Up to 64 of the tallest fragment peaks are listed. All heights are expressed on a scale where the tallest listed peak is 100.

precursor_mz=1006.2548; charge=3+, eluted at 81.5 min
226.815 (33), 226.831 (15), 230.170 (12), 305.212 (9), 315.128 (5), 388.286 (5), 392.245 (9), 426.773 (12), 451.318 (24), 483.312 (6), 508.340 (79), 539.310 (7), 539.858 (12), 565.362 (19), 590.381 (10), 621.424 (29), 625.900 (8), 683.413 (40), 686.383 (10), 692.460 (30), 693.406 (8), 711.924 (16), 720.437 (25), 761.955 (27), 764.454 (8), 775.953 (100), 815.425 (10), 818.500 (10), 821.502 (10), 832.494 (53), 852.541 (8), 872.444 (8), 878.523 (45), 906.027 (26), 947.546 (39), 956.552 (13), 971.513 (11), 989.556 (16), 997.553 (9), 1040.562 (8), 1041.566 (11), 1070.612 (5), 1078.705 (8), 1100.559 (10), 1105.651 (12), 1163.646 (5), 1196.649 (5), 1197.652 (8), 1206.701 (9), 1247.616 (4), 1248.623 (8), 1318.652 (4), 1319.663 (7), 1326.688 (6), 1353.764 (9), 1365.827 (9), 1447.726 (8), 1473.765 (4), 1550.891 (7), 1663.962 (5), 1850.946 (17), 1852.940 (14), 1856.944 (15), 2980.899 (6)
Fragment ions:
- 451.318: y1
- 508.340: y2
- 621.424: y3
- 692.460: y4
- 821.502: y5
- 878.523: y6
- 1105.651: y8
- 1206.701: y9
- 1353.764: y10
- 852.541: b2
- 426.773: b2^2
- 483.312: b3^2
- 1078.705: b4
- 539.858: b4^2
- 590.381: b5^2
- 625.900: b6^2
- 1365.827: b7
- 683.413: b7^2
- 711.924: b8^2
- 1550.891: b9
- 775.953: b9^2
- 832.494: b10^2
- 906.027: b11^2
- 956.552: b12^2
- 989.556: y7-17
- 947.546: b12-18^2
- 315.128: int(QGE)
- 305.212: intact tag
Candidates, best first:
  (+304.21)-K(+304.21)DLLTAN(+0.98)GQIFTVQGEAIGK(+304.21), probability 0.99
Theoretical neutral mass: 3015.7426 Da
Precursor error: -0.0 ppm
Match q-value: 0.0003
Protein match: Malate dehydrogenase (mdh, P61973)
Protein's organism: Bdellovibrio bacteriovorus
Neutral mass: 3015.743 Da
Order not fixed by the main ion series: K1-D2, V13-Q14

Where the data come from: The digest was prepared with trypsin. The spectra were recorded on Orbitrap Fusion Lumos.